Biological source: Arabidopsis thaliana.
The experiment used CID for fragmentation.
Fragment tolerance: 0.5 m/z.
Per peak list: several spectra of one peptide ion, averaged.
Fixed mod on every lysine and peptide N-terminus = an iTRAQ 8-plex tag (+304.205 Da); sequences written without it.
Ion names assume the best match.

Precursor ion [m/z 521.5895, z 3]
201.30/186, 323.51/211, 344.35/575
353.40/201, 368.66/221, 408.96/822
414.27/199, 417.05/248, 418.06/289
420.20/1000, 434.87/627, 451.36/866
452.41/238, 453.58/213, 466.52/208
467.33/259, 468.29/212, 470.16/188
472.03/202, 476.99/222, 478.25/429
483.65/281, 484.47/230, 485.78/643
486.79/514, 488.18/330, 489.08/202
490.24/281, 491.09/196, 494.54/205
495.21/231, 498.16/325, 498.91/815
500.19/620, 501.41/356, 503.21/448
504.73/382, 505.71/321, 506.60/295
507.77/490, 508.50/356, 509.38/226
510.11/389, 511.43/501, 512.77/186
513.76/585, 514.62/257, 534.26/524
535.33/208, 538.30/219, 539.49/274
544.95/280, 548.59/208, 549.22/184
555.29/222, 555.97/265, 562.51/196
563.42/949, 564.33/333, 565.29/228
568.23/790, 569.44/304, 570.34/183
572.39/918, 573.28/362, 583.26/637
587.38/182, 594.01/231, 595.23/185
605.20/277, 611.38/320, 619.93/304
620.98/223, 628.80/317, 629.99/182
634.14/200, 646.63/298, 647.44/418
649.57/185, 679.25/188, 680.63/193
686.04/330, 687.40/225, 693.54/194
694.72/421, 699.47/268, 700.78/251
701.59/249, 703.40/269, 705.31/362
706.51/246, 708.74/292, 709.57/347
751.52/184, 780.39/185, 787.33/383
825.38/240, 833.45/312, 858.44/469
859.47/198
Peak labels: [(420.20, "b1"), (572.39, "y9²⁺"), (568.23, "y4"), (583.26, "b2"), (858.44, "b5"), (694.72, "b9²⁺"), (787.33, "b4"), (705.31, "y5"), (498.16, "b6²⁺"), (833.45, "y7"), (467.33, "y3"), (555.29, "a2"), (353.40, "y5²⁺"), (859.47, "b5 iso1")]
Likeliest peptide: DYFGAHTYER
ID confidence: 99%
Mods: only the fixed ones | Elemental formula: C64[13C]7H99N18[15N]O21 | Calculated mass: 1561.7468 Da | Intensity explained: 19% | Bonds covered: 8 of 9 | Protein: 6-phosphogluconate dehydrogenase, decarboxylating 2 (PGD2, Q9FWA3) | Residues: 457-466 | Organism: Arabidopsis thaliana | Stretches of unproven order: Y8-E9